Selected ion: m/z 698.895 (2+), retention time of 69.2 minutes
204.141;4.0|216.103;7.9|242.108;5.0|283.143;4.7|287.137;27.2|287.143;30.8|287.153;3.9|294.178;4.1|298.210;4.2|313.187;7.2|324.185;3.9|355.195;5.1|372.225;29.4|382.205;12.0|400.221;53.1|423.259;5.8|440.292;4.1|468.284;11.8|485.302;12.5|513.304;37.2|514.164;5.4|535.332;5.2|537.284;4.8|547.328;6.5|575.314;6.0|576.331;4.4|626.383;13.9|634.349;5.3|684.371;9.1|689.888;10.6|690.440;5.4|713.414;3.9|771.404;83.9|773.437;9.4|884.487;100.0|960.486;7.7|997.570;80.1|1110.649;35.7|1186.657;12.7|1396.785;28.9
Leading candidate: SGAALILSNFIYK
How sure: 99%
Modified residues: none
Elemental formula: C66H105N15O18
Calculated mass: 1395.7762 Da
Matched intensity: 77%
Backbone bonds with an ion: 6 of 12
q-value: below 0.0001
Organism: Bos taurus
Neutral mass: 1395.775 Da
Order not fixed by the main ion series: S1-A4, N9-F10, I11-K13
Identified fragments:
287.14 → b_4
298.21 → int ALI
313.19 → int GAAL
372.23 → a_5
382.21 → b_5-18
400.22 → b_5
423.26 → y_3
513.30 → b_6
547.33 → y_9-17(2+)
626.38 → b_7
684.37 → y_5
689.89 → p-18(2+)
713.41 → b_8
771.40 → y_6
884.49 → y_7
997.57 → y_8
1110.65 → y_9
1396.79 → p

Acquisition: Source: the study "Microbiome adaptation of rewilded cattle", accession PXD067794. Species: Bos taurus. The study examines the gut microbiome of a herd of rewilded cattle foraging on forest plants, grasses and seaweeds, using metagenomics, metaproteomics and plant DNA sequencing. Faecal samples from one collection period were analysed by metaproteomics to see which forages are digested and how microbial functions look. Conditions of this sample: material: feces; setting: rewilded free-ranging herd, forest and coastal foraging; extract: microbial cell protein, in-gel tryptic digest. Digestion was done with trypsin. Tandem mass spectra were obtained on timsTOF Pro.